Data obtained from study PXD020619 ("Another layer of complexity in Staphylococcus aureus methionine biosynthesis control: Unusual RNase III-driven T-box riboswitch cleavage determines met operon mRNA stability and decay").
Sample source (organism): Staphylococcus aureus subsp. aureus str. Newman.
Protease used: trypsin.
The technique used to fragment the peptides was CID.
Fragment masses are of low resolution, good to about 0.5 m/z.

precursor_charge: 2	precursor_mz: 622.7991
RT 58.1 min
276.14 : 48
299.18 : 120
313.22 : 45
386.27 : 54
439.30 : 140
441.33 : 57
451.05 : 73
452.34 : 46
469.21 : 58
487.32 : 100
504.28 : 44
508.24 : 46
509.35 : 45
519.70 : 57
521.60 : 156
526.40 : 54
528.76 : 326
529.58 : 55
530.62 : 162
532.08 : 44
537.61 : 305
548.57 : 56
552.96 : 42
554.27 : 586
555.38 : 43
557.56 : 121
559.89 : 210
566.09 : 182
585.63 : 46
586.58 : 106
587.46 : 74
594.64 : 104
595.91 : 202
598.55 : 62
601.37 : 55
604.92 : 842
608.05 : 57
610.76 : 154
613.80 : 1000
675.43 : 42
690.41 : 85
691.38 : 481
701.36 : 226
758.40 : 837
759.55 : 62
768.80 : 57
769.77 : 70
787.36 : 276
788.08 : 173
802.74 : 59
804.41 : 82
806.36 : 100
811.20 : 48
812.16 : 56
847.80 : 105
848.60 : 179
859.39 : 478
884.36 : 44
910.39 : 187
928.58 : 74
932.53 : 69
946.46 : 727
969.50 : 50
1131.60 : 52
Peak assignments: 613.80 (precursor-H2O++), 758.40 (y6), 946.46 (y8), 554.27 (y4), 691.38 (b7), 859.39 (y7), 528.76 (y9-H2O++), 537.61 (y9++), 701.36 (y5), 439.30 (y3), 299.18 (b3), 487.32 (b5), 806.36 (b8), 759.55 (y6 isotope), 469.21 (b5-H2O), 386.27 (b4), 526.40 (b6-H2O), 1131.60 (y10), 969.50 (b9), 276.14 (y2), 555.38 (y4 isotope)
Possible identities:
1. LGQSTGFDYTR (99%)
Modified residues: none
Formula: C54H81N15O19
Mass error: +0.3 ppm
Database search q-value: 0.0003
Order not shown by the fragments: T10-R11